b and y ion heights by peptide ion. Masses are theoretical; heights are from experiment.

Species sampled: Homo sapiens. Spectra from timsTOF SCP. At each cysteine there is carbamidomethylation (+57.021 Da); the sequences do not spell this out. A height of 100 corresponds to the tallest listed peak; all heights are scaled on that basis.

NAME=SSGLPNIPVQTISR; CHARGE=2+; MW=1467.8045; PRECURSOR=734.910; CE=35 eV
|mass/charge|intensity|ion|
|-----|-----|-----|
|232.0928|25|b3|
|345.1768|26|b4|
|375.2350|24|y3|
|442.2296|17|b5|
|476.2827|22|y4|
|556.2725|6|b6|
|604.3413|9|y5|
|669.3566|34|b7|
|703.4097|10|y6|
|800.4625|100|y7|
|865.4778|14|b9|
|913.5466|14|y8|
|1027.5895|8|y9|
|1124.6422|19|y10|
$$$$

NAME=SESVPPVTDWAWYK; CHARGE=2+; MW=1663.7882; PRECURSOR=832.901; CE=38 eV
|mass/charge|intensity|ion|
|-----|-----|-----|
|217.0819|1|b2|
|304.1139|100|b3|
|310.1761|14|y2|
|403.1823|74|b4|
|496.2554|19|y3|
|500.2351|30|b5|
|567.2925|10|y4|
|597.2878|12|b6|
|696.3563|9|b7|
|753.3719|11|y5|
|797.4039|15|b8|
|868.3988|13|y6|
|969.4465|15|y7|
|1068.5149|10|y8|
|1165.5676|17|y9|
|1169.5474|1|b11|
|1262.6205|48|y10|
|1355.6266|10|b12|
$$$$

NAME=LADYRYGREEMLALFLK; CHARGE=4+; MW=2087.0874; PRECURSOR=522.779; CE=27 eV
|mass/charge|intensity|ion|
|-----|-----|-----|
|260.1969|58|y2|
|407.2653|30|y3|
|520.3494|54|y4|
|591.3865|44|y5|
|627.2991|66|b10++|
|692.8193|100|b11++|
|704.4705|33|y6|
|749.3614|73|b12++|
|784.8799|48|b13++|
|835.5110|45|y7|
|839.4046|48|b7|
|841.4219|84|b14++|
|894.9769|5|y14++|
|914.9562|47|b15++|
$$$$

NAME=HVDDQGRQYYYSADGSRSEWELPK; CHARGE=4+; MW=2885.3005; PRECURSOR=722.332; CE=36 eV
|mass/charge|intensity|ion|
|-----|-----|-----|
|244.1656|100|y2|
|357.2496|47|y3|
|467.1885|38|b4|
|486.2922|69|y4|
|550.2494|59|b9++|
|594.8040|98|y10++|
|631.7811|37|b10++|
|687.8361|38|y12++|
|731.3521|52|y13++|
|812.8837|48|y14++|
|849.8608|51|b14++|
|975.9471|61|y16++|
|1265.5364|62|b21++|
$$$$

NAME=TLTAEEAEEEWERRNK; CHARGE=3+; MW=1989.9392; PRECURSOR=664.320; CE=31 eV
|mass/charge|intensity|ion|
|-----|-----|-----|
|215.1390|53|b2|
|316.1867|52|b3|
|573.7861|55|y8++|
|638.3074|15|y9++|
|673.8260|57|y10++|
|738.3473|55|y11++|
|802.8686|61|y12++|
|838.3871|100|y13++|
|888.9110|65|y14++|
|945.4531|48|y15++|
$$$$

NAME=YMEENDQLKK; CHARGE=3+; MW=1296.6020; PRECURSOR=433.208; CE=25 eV
|mass/charge|intensity|ion|
|-----|-----|-----|
|275.2078|30|y2|
|295.1111|45|b2|
|316.1923|84|y5++|
|373.2138|58|y6++|
|388.2918|63|y3|
|424.1537|28|b3|
|437.7351|100|y7++|
|502.2564|89|y8++|
|516.3504|31|y4|
|553.1963|56|b4|
|567.7766|79|y9++|
|631.3774|31|y5|
|745.4203|33|y6|
|782.2662|43|b6|
|874.4629|45|y7|
|1003.5055|38|y8|
$$$$

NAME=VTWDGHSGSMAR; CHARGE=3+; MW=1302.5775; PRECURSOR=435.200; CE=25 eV
|mass/charge|intensity|ion|
|-----|-----|-----|
|373.1741|100|y7++|
|401.6849|96|y8++|
|464.2286|48|y4|
|521.2501|76|y5|
|552.2380|74|y10++|
|602.7618|76|y11++|
|608.2820|62|y6|
|745.3410|89|y7|
|802.3624|42|y8|
|917.3894|38|y9|
$$$$